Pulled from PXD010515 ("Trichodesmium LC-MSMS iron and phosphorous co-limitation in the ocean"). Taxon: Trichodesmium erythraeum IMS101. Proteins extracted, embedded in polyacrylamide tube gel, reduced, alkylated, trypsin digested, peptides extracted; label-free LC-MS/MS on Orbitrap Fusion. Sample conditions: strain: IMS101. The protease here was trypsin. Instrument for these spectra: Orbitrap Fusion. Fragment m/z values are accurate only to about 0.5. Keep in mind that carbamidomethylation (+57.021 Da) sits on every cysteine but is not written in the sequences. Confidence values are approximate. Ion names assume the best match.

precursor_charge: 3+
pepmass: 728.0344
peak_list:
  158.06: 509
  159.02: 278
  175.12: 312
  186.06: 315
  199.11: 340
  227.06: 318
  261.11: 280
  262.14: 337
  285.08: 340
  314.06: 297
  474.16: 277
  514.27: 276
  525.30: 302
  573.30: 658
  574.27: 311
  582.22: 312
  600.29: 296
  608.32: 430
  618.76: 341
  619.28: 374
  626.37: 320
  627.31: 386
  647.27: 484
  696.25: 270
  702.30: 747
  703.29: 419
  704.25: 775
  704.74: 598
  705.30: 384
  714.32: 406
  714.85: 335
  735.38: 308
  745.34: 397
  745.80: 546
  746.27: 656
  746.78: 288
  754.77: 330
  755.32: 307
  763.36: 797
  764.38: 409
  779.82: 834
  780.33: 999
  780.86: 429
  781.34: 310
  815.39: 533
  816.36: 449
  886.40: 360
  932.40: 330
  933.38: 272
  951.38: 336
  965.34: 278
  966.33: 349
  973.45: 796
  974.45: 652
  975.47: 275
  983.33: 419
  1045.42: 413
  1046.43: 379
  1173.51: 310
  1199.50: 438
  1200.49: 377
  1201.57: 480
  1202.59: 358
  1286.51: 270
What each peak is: 159.02 (immonium W) | 175.12 (y1) | 573.30 (y4) | 574.27 (y4+i) | 582.22 (b5) | 600.29 (y10^2) | 696.25 (b6) | 702.30 (y5) | 703.29 (y5+i) | 815.39 (y6) | 886.40 (y7) | 965.34 (b9-H2O) | 973.45 (y8) | 983.33 (b9) | 1199.50 (y10) | 1200.49 (y10+i) | 1286.51 (y11)
Top hit: NTTQHNTVSPESAIEWVIR, 0.99
Mods: none
Formula: C94H148N28O32
Precursor mass error: -0.0 ppm
Backbone bonds with an ion: 10 of 18
Stretches of unproven order: N1-H5, T7-V8, P10-E11, W16-I18